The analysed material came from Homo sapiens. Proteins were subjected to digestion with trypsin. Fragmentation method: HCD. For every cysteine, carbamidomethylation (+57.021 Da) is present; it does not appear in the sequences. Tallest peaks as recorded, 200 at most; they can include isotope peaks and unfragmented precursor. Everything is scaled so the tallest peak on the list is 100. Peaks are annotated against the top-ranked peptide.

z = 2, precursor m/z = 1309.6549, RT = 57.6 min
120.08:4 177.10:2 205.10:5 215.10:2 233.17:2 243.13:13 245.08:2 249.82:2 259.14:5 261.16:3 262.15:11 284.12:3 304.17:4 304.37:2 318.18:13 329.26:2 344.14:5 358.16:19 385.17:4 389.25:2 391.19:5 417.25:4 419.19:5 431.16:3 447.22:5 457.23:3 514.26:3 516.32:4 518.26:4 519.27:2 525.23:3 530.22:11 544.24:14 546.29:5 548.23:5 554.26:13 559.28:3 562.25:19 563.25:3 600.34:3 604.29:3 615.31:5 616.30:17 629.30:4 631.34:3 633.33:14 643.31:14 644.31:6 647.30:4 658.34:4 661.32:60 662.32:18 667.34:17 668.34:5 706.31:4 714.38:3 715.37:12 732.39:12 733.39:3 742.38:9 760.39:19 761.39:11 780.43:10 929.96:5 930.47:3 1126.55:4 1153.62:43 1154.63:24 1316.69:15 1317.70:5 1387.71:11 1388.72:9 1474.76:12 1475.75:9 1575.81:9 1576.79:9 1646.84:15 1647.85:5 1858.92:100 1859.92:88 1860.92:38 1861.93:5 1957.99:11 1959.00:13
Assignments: 120.08 F immonium, 177.10 a2, 205.10 b2, 215.10 int(DV), 243.13 int(LE), 245.08 int(ED), 261.16 int(FL), 262.15 y2, 284.12 int(PDA), 318.18 b3, 344.14 int(EDV), 358.16 int(LED), 385.17 int(PDAT), 391.19 y3, 419.19 int(SAYP), 447.22 b4, 457.23 int(LEDV), 544.24 b5-H2O, 554.26 y4, 562.25 b5, 563.25 b5 isotope, 633.33 a6, 643.31 b6-H2O, 644.31 b6-H2O isotope, 661.32 b6, 662.32 b6 isotope, 667.34 y5, 668.34 y5 isotope, 732.39 a7, 733.39 a7 isotope, 742.38 b7-H2O, 760.39 b7, 761.39 b7 isotope, 780.43 y6, 929.96 y16^2, 1126.55 b11-H2O, 1153.62 y9, 1154.63 y9 isotope, 1316.69 y10, 1317.70 y10 isotope, 1387.71 y11, 1388.72 y11 isotope, 1474.76 y12, 1475.75 y12 isotope, 1575.81 y13, 1646.84 y14, 1647.85 y14 isotope, 1858.92 y16, 1859.92 y16 isotope, 1860.92 y16 2nd isotope, 1861.93 y16 3rd isotope, 1957.99 y17, 1959.00 y17 isotope
Assignment: GFLEDVVPDATSAYPYLLLYESR 0.99
Mods: none
Elemental formula: C122H180N26O38
Error: +0.0 ppm
Bonds covered: 17 of 22
Organism: Homo sapiens
Residues the ladder does not order: G1-F2, P8-D9, P15-L17, S22-R23